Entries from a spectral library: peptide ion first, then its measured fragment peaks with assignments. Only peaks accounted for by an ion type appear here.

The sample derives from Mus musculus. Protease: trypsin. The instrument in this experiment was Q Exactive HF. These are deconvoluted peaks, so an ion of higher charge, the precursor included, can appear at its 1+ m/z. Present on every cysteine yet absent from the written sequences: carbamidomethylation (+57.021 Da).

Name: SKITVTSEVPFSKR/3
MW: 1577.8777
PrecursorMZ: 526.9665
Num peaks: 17
102.056 89 imm E
120.081 37 imm F
175.120 93 y1
216.135 108 b2
329.219 42 b3
390.247 52 y3
413.205 104 int SEVP
537.316 118 y4
634.369 999 y5
733.438 51 y6
828.448 34 b8-H2O
846.459 102 b8
862.481 34 y7
949.513 52 y8
1050.563 146 y9
1250.678 54 y11
1363.761 39 y12
Estimated confidence: confident, 99%

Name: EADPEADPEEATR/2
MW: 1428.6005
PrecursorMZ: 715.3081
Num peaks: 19
102.056 39 a1
158.093 56 y1-NH3
173.093 50 a2
175.120 609 y1
183.077 98 b2-H2O
298.104 105 b3-H2O
298.141 111 int PEA
316.115 45 b3
342.131 87 int DPE
347.204 47 y3
395.158 70 b4-H2O
413.168 280 b4
476.248 48 y4
702.344 999 y6
817.371 237 y7
888.408 306 y8
1017.451 89 y9
1096.495 36 y10-H2O
1114.505 735 y10
Estimated confidence: confident, 99%

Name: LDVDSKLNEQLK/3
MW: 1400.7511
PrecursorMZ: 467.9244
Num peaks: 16
101.072 77 imm Q
102.056 66 imm E
129.103 999 y1-H2O
130.087 241 y1-NH3
147.113 437 y1
201.124 343 a2
229.119 292 b2
242.187 59 y2-H2O
260.197 121 y2
330.130 51 int DVD
631.342 154 y5
744.427 268 y6
959.553 176 y8
1074.581 193 y9
1173.649 56 y10
1288.676 146 y11
Estimated confidence: confident, 99%

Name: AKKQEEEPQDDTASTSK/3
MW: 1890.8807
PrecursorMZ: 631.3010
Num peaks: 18
129.102 869 y1-H2O
130.086 77 y1-NH3
147.113 108 y1
200.139 153 b2
226.118 59 int PQ
234.145 157 y2
467.709 113 y9-H2O++
470.740 99 b8++
594.310 308 y6
709.335 225 y7
806.351 96 y8-H2O
824.364 838 y8
843.419 428 b7
935.394 75 y9-NH3
952.419 204 y9
1032.447 124 y10-NH3
1049.476 999 y10
1891.886 143 prec
Estimated confidence: confident, 99%